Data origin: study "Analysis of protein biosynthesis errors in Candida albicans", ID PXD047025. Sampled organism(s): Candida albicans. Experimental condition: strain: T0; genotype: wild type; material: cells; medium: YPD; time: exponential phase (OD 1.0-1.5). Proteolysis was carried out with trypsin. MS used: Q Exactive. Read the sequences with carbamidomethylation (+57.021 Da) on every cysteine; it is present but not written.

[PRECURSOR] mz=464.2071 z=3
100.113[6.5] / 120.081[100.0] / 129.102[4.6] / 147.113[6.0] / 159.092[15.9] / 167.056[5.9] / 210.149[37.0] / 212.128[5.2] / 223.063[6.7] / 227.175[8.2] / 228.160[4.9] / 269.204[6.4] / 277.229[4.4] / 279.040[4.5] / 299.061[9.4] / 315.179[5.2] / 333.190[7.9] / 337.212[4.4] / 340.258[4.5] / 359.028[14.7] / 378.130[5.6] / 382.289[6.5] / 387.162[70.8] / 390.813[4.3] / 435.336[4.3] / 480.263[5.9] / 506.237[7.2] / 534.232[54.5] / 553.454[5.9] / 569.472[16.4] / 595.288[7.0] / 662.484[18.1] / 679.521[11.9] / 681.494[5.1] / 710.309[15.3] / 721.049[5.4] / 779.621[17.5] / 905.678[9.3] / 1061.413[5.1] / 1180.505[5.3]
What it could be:
  RDDFFDDFWK | 99%
Modifications: none; Precursor error: +0.4 ppm; Matched intensity: 55%; Backbone bonds with an ion: 7 of 9; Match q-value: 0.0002; Taxon: Candida albicans; Neutral mass: 1389.599 Da; Stretches of unproven order: R1-D3
Peak annotations: 120.081 -> imm. F, 129.102 -> y1-H2O, 147.113 -> y1, 159.092 -> imm. W, 333.190 -> y2, 378.130 -> int. DDF, 387.162 -> b3, 480.263 -> y3, 506.237 -> a4, 534.232 -> b4, 595.288 -> y4, 710.309 -> y5